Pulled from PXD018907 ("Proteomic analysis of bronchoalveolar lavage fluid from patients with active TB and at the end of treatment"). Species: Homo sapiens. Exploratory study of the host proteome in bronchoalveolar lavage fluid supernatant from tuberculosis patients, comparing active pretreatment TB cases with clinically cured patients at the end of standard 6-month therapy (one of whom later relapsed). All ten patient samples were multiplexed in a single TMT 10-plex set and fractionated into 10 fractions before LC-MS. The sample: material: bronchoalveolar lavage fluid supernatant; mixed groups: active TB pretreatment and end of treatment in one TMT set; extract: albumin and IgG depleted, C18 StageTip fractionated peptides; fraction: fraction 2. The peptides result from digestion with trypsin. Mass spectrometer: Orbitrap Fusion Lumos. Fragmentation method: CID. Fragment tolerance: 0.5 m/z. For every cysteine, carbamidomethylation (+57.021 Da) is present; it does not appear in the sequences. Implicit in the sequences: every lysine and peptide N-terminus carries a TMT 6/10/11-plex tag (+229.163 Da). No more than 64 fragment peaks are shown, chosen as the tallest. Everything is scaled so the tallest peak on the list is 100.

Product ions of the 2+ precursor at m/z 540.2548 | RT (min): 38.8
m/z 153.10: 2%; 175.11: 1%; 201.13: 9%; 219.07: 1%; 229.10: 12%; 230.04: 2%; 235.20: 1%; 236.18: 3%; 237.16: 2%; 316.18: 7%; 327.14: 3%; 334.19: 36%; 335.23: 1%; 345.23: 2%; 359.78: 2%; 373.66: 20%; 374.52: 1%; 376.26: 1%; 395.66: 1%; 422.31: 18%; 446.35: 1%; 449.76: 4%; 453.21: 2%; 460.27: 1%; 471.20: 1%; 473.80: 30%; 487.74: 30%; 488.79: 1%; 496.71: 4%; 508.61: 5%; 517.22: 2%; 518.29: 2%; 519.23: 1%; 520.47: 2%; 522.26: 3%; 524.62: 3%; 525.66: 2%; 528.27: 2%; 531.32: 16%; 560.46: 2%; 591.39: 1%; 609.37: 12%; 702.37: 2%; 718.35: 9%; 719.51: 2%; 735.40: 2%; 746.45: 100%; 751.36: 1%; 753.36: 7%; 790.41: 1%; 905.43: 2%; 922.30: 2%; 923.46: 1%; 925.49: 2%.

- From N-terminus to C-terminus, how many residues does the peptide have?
  Its length is 7 residues.

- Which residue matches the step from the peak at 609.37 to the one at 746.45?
  Observed 137.08, residue mass 137.06, matched to histidine (H).

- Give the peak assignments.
  236.18	y4++
237.16	y2
316.18	y3-H2O
334.19	y3
345.23	b1
373.66	b4++
422.31	b5++
487.74	b6++
531.32	parent-H2O++
609.37	b3
718.35	a4 or y6-NH3
746.45	b4

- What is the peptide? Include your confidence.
  - DTYHPMS (confidence 99%)

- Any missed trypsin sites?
  The peptide contains none.

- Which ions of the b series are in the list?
  b1, b3, b4, b5 and b6.